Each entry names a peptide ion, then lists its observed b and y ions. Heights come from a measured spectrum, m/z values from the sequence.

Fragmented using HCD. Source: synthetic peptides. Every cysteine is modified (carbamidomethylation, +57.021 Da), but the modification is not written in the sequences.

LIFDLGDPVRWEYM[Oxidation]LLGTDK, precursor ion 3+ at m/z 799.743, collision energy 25
147.113, 1 <y1>
227.175, 33 <b2>
262.140, 1 <y2>
374.244, 3 <b3>
420.209, 3 <y4>
489.271, 12 <b4>
533.293, 2 <y5>
602.355, 4 <b5>
646.377, 2 <y6>
714.353, 2 <y11 2+>
774.403, 3 <b7>
793.412, 1 <y7>
812.414, 23 <y13 2+>
869.927, 7 <y14 2+>
898.438, 39 <y15 2+>
954.980, 21 <y16 2+>
956.476, 5 <y8>
1012.493, 26 <y17 2+>
1086.027, 100 <y18 2+>
1142.570, 6 <y19 2+>
1751.846, 1 <b14>

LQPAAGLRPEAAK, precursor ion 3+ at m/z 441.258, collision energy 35
147.113, 23 <y1>
218.150, 8 <y2>
242.150, 28 <b2>
289.187, 7 <y3>
410.240, 3 <b4>
421.248, 4 <y8 2+>
456.767, 13 <y9 2+>
492.285, 19 <y10 2+>
515.282, 6 <y5>
517.293, 1 <b10 2+>
540.812, 100 <y11 2+>
671.383, 3 <y6>
841.489, 12 <y8>
912.526, 28 <y9>
983.563, 22 <y10>

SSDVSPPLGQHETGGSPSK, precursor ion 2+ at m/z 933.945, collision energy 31
147.113, 3 <y1>
175.071, 3 <b2>
234.145, 3 <y2>
290.098, 27 <b3>
331.198, 18 <y3>
389.167, 7 <b4>
418.230, 4 <y4>
475.251, 2 <y5>
476.199, 7 <b5>
532.273, 5 <y6>
573.251, 2 <b6>
599.297, 1 <y12 2+>
633.320, 7 <y7>
647.823, 15 <y13 2+>
696.349, 100 <y14 2+>
739.865, 12 <y15 2+>
762.363, 5 <y8>
783.388, 1 <b8>
789.400, 1 <y16 2+>
899.422, 11 <y9>
1027.480, 3 <y10>
1084.502, 14 <y11>
1105.527, 1 <b11>
1197.586, 5 <y12>
1234.570, 1 <b12>
1294.639, 20 <y13>
1335.618, 1 <b13>
1391.691, 39 <y14>
1478.723, 10 <y15>
1536.693, 1 <b16>

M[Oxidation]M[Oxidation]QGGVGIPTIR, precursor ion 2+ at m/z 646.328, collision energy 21
175.119, 7 <y1>
288.203, 2 <y2>
295.078, 18 <b2>
389.251, 2 <y3>
423.137, 9 <b3>
480.158, 4 <b4>
486.303, 100 <y4>
499.293, 1 <y10 2+>
537.180, 3 <b5>
572.811, 1 <y11 2+>
599.388, 4 <y5>
636.248, 17 <b6>
656.409, 32 <y6>
693.269, 4 <b7>
755.477, 4 <y7>
806.354, 35 <b8>
812.499, 5 <y8>
869.520, 14 <y9>
903.406, 1 <b9>
997.579, 12 <y10>
1004.454, 1 <b10>
1117.538, 2 <b11>
1144.614, 1 <y11>

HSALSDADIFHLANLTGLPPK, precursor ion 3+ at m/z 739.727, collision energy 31
147.113, 18 <y1>
171.113, 8 <y3 2+>
225.098, 19 <b2>
244.166, 22 <y2>
296.135, 6 <b3>
341.218, 100 <y3>
511.324, 6 <y5>
580.843, 6 <y11 2+>
597.781, 9 <b11 2+>
746.863, 10 <b14 2+>
797.342, 7 <b8>
803.405, 20 <b15 2+>
882.439, 23 <b17 2+>
910.536, 6 <y9>
1023.620, 7 <y10>
1040.557, 6 <y20 2+>
1057.495, 22 <b10>

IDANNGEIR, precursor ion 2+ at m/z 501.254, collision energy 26
175.119, 11 <y1>
229.118, 66 <b2>
288.203, 17 <y2>
294.659, 1 <y5 2+>
300.155, 12 <b3>
351.680, 2 <y6 2+>
387.199, 8 <y7 2+>
414.198, 4 <b4>
417.246, 4 <y3>
444.712, 3 <y8 2+>
474.267, 28 <y4>
528.241, 3 <b5>
588.310, 33 <y5>
702.353, 40 <y6>
714.305, 1 <b7>
773.390, 100 <y7>
888.417, 96 <y8>

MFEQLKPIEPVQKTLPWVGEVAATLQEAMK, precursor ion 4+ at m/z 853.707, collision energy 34
147.113, 36 <y1>
278.153, 21 <y2>
279.116, 24 <b2>
349.190, 19 <y3>
408.159, 19 <b3>
446.234, 8 <y8 2+>
478.233, 33 <y4>
536.217, 27 <b4>
557.304, 7 <b14 3+>
606.292, 47 <y5>
607.318, 14 <b10 2+>
649.301, 46 <b5>
719.376, 47 <y6>
741.406, 12 <b19 3+>
817.443, 9 <b21 3+>
820.423, 65 <y7>
835.453, 19 <b14 2+>
874.449, 10 <b7>
891.460, 93 <y8>
891.995, 19 <b15 2+>
940.521, 15 <b16 2+>
962.498, 100 <y9>
1033.561, 26 <b17 2+>
1061.566, 27 <y10>
1111.606, 11 <b19 2+>
1116.576, 46 <b9>
1176.127, 28 <b20 2+>
1247.630, 25 <y12>
1312.697, 15 <b11>

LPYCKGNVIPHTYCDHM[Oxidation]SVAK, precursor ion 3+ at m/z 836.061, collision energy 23
466.737, 14 <b8 2+>
614.260, 17 <y10 2+>
688.345, 21 <y6>
690.858, 25 <b12 2+>
731.316, 100 <y12 2+>
922.925, 31 <y16 2+>
986.972, 22 <y17 2+>
1045.550, 51 <b9>
1066.987, 17 <y18 2+>
1126.466, 18 <y9>
1148.519, 28 <y19 2+>
1227.513, 16 <y10>

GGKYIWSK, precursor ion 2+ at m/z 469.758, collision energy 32
115.050, 7 <b2>
147.113, 47 <y1>
234.145, 86 <y2>
243.145, 23 <b3>
353.190, 2 <b6 2+>
396.706, 1 <b7 2+>
406.208, 55 <b4>
412.737, 25 <y6 2+>
420.224, 94 <y3>
441.248, 20 <y7 2+>
519.293, 35 <b5>
533.308, 51 <y4>
696.372, 100 <y5>
705.372, 12 <b6>
792.404, 7 <b7>
824.466, 6 <y6>
881.488, 1 <y7>

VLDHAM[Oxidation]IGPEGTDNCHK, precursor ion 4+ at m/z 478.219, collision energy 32
147.113, 25 <y1>
213.160, 14 <b2>
225.096, 7 <y5 3+>
233.126, 5 <b4 2+>
268.645, 4 <b5 2+>
279.626, 17 <y4 2+>
284.172, 23 <y2>
337.140, 10 <y5 2+>
342.163, 19 <b6 2+>
353.150, 13 <y9 3+>
372.158, 2 <y10 3+>
387.664, 13 <y6 2+>
398.705, 2 <b7 2+>
416.174, 30 <y7 2+>
427.215, 6 <b8 2+>
444.202, 18 <y3>
465.246, 5 <b4>
480.696, 7 <y8 2+>
528.229, 10 <y14 3+>
529.222, 76 <y9 2+>
536.283, 17 <b5>
557.733, 38 <y10 2+>
558.245, 54 <y4>
566.572, 12 <y15 3+>
604.266, 11 <y16 3+>
614.275, 8 <y11 2+>
673.272, 42 <y5>
683.318, 43 <b6>
687.792, 2 <y12 2+>
723.311, 5 <y13 2+>
774.320, 27 <y6>
791.840, 2 <y14 2+>
796.402, 2 <b7>
831.341, 100 <y7>
853.424, 9 <b8>
960.384, 31 <y8>
1057.437, 22 <y9>
1114.458, 8 <y10>
1227.542, 1 <y11>

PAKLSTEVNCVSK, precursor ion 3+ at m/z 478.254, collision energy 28
147.113, 15 <y1>
169.097, 10 <b2>
234.145, 30 <y2>
247.126, 2 <y4 2+>
249.158, 2 <b5 2+>
297.192, 9 <b3>
299.682, 7 <b6 2+>
304.147, 9 <y5 2+>
333.213, 9 <y3>
353.681, 14 <y6 2+>
364.203, 35 <b7 2+>
410.276, 5 <b4>
413.737, 18 <b8 2+>
468.726, 11 <y8 2+>
470.759, 9 <b9 2+>
493.244, 29 <y4>
497.308, 5 <b5>
550.774, 7 <b10 2+>
568.784, 3 <y10 2+>
598.356, 5 <b6>
600.308, 2 <b11 2+>
607.287, 100 <y5>
632.832, 14 <y11 2+>
643.824, 3 <b12 2+>
668.350, 41 <y12 2+>
706.355, 64 <y6>
727.398, 29 <b7>
826.467, 7 <b8>
835.398, 19 <y7>
936.445, 4 <y8>
1023.478, 4 <y9>
1100.541, 2 <b10>
1136.562, 3 <y10>

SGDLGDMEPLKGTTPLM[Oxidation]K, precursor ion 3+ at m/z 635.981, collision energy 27
145.061, 12 <b2>
147.113, 2 <y1>
260.088, 53 <b3>
294.148, 3 <y2>
373.172, 6 <b4>
407.232, 1 <y3>
430.193, 3 <b5>
446.252, 2 <y8 2+>
504.285, 6 <y4>
545.220, 1 <b6>
551.320, 14 <y10 2+>
572.271, 1 <b11 2+>
605.333, 2 <y5>
615.842, 3 <y11 2+>
676.261, 1 <b7>
681.362, 14 <y12 2+>
706.380, 1 <y6>
738.875, 16 <y13 2+>
763.402, 6 <y7>
767.386, 100 <y14 2+>
805.303, 1 <b8>
823.928, 24 <y15 2+>
881.442, 16 <y16 2+>
891.497, 2 <y8>
909.952, 6 <y17 2+>
1004.581, 1 <y9>
1101.634, 5 <y10>

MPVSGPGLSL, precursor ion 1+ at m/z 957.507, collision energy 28
219.134, 2 <y2>
229.101, 5 <b2>
328.169, 12 <b3>
332.218, 3 <y3>
389.239, 1 <y4>
415.201, 11 <b4>
472.222, 14 <b5>
486.292, 100 <y5>
543.314, 52 <y6>
569.275, 3 <b6>
626.297, 12 <b7>
630.346, 46 <y7>
729.414, 4 <y8>
739.381, 64 <b8>